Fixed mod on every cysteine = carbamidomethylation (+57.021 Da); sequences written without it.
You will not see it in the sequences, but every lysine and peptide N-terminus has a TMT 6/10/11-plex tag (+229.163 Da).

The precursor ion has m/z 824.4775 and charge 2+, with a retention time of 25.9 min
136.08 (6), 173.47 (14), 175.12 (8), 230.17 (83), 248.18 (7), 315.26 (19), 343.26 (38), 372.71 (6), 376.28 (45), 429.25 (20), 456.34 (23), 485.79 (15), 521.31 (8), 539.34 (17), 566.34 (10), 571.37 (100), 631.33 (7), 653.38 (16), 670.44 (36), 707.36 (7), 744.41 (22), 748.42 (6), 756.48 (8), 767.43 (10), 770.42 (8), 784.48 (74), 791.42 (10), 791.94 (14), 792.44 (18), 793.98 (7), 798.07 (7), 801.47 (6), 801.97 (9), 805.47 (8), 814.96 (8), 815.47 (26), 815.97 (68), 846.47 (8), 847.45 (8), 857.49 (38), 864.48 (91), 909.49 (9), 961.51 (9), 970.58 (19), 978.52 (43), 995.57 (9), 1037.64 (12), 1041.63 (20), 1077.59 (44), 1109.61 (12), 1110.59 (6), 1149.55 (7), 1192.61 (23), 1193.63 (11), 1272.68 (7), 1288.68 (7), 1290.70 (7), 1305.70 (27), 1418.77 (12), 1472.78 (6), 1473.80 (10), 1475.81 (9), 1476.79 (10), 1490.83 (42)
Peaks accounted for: y1 at 376.28 | y2 at 539.34 | y3 at 653.38 | y4 at 767.43 | y5 at 864.48 | y6 at 978.52 | y7 at 1077.59 | y8 at 1192.61 | y9 at 1305.70 | b1 at 343.26 | b2 at 456.34 | b3 at 571.37 | b4 at 670.44 | b5 at 784.48 | b7 at 995.57 | b8 at 1109.61 | b9 at 1272.68 | y5-17 at 847.45 | y6-17 at 961.51 | y9-17 at 1288.68 | a1 at 315.26 | a5 at 756.48 | parent-18^2+ at 815.47 | parent-17^2+ at 815.97 | imm Y at 136.08 | cleaved tag at 230.17
ID: LLDVNPNNYK
Estimated probability: 99%
Formula: C69[13C]8H124N16[15N]2O21
Intensity explained: 65%
Bond coverage: 9 of 9
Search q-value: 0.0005
From protein: Uncharacterized protein (CHLRE_06g278225v5, A0A2K3DP68)
Location: 258-267
Species: Chlamydomonas reinhardtii
Neutral mass: 1646.940 Da
Order not shown by the fragments: none

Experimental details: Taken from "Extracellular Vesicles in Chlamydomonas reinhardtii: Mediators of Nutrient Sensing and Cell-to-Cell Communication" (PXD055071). The sample material stems from Chlamydomonas reinhardtii. Sample conditions: material: extracellular vesicles from culture medium. Digestion was done with trypsin. Setup: Orbitrap Fusion, HCD.